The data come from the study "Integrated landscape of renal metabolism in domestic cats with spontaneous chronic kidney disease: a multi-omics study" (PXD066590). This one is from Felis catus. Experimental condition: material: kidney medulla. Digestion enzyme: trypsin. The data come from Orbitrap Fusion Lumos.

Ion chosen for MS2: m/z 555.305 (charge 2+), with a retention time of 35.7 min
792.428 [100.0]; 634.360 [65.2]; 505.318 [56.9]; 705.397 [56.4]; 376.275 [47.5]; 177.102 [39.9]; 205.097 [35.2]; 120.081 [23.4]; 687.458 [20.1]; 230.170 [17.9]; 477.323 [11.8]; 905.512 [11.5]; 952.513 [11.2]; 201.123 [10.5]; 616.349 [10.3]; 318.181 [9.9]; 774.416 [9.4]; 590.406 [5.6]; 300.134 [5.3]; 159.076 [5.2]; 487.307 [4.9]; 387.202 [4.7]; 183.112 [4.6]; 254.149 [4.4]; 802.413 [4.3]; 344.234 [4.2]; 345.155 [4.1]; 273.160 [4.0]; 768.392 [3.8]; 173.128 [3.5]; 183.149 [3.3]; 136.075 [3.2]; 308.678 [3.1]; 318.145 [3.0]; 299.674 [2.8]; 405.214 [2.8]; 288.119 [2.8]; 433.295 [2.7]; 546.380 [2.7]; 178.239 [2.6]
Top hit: GFLSAEEK[TMT6plex] [99%]
Formula: C47[13C]4H81N10[15N]O16 | Monoisotopic mass: 1108.5967 Da | Intensity explained: 84% | Backbone bonds with an ion: 6 of 7 | Taxon: Felis catus | Residues the ladder does not order: G1-F2
Ion assignments:
120.081 imm(F)
159.076 internal SA
173.128 internal LS-CO
177.102 a2
183.112 internal LS-H2O
201.123 internal LS
205.097 b2
230.170 intact tag
288.119 internal SAE
318.181 b3
376.275 y1
387.202 b4-H2O
405.214 b4
487.307 y2-H2O
505.318 y2
616.349 y3-H2O
634.360 y3
705.397 y4
774.416 y5-H2O
792.428 y5
905.512 y6